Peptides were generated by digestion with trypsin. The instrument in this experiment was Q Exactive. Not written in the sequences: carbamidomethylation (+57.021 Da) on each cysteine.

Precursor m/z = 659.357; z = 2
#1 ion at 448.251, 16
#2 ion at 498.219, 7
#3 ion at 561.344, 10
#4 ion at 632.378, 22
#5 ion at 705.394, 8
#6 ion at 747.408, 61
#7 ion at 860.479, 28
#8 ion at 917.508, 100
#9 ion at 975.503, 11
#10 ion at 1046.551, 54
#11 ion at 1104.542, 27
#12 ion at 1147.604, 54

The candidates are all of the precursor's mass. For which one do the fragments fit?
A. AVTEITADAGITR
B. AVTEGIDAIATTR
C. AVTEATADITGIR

Candidate B. Per candidate, the matched b and y ions number 3 for A, 8 for B and 3 for C.

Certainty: 99%
Peaks accounted for: 448.251 y4, 561.344 y5, 632.378 y6, 747.408 y7, 860.479 y8, 917.508 y9, 1046.551 y10, 1147.604 y11